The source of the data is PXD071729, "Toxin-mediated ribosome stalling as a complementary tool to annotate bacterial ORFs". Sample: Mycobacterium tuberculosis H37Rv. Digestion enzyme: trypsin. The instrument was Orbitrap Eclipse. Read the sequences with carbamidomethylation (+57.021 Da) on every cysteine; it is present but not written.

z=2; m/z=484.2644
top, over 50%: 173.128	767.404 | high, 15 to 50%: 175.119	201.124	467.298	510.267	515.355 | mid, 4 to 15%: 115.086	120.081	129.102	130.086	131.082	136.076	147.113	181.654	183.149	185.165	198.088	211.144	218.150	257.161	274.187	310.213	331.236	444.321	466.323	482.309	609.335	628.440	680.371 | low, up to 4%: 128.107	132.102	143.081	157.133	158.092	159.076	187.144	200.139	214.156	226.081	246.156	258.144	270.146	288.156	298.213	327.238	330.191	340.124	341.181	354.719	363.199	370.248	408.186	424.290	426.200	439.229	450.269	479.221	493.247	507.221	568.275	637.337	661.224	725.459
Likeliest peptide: TVSAVFTSR
Confidence: 99%
PTMs: none
Monoisotopic mass: 966.5134 Da
Precursor error: +0.8 ppm
Bond coverage: 6 of 8
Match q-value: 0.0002
Protein: Putative cytochrome P450 140 (cyp140, P9WPL9)
Location: 125-133
Neutral mass: 966.514 Da
Marked peaks: 767.404 is y7, 173.128 is a2, 175.119 is y1, 510.267 is y4, 201.124 is b2, 609.335 is y5, 680.371 is y6, 120.081 is Imm-F, 131.082 is internal SA-28, 341.181 is b4-18, 258.144 is internal VSA, 158.092 is y1-17, 159.076 is internal SA, 288.156 is b3, 363.199 is y3, 270.146 is b3-18